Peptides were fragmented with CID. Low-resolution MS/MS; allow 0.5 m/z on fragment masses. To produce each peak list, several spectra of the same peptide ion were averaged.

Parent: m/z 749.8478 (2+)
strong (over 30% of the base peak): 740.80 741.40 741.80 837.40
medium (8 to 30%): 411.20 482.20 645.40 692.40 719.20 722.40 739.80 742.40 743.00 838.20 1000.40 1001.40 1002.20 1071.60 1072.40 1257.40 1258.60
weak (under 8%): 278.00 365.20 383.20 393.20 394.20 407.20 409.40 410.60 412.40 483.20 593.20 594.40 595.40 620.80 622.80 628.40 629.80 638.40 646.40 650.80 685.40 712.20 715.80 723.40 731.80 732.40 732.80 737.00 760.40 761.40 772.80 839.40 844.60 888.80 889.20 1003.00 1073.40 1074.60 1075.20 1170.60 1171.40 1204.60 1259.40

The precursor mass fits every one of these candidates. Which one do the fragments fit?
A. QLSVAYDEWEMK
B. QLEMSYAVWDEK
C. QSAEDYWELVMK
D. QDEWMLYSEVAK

A, namely QLSVAYDEWEMK.

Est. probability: 0.99
Annotated peaks: 407.20 [y3], 411.20 [b4-NH3], 412.40 [b4-NH3 M+1], 482.20 [b5-NH3], 483.20 [b5-NH3 M+1], 593.20 [y4], 645.40 [b6-NH3], 722.40 [y5], 723.40 [y5 M+1], 740.80 [p-H2O 2+], 760.40 [b7-NH3], 837.40 [y6], 1000.40 [y7], 1001.40 [y7 M+1], 1071.60 [y8], 1072.40 [y8 M+1], 1170.60 [y9], 1171.40 [y9 M+1], 1204.60 [b10-NH3]